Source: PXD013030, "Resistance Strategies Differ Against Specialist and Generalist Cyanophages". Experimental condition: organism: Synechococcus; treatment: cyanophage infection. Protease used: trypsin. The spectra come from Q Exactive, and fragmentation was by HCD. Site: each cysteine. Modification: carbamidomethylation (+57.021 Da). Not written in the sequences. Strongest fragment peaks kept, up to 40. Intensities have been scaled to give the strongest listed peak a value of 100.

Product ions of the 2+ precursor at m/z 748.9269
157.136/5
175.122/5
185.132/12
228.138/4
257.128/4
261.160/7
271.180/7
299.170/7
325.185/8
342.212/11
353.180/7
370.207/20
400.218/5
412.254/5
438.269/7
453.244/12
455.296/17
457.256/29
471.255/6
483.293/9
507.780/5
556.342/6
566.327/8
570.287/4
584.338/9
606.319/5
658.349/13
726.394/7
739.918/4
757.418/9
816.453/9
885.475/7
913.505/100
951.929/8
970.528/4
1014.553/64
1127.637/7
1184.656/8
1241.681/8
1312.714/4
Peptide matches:
* LAAGGITPPIAATTSR [99%]
PTMs: none
Molecular formula: C65H113N19O21
Bonds covered: 8 of 15
Measured neutral mass: 1495.839 Da
Order not shown by the fragments: L1-A2, P9-I10, A11-R16
Peak annotations: int. AGGI at 299.170, a5 at 342.212, b5 at 370.207, y8-NH3²⁺ at 400.218, a6 at 455.296, y9²⁺ at 457.256, b6 at 483.293, y10²⁺ at 507.780, a7 at 556.342, b7-H2O at 566.327, b7 at 584.338, y6 at 606.319, p-H2O²⁺ at 739.918, y8 at 816.453, y9 at 913.505, y10 at 1014.553, y11 at 1127.637, y12 at 1184.656, y13 at 1241.681, y14 at 1312.714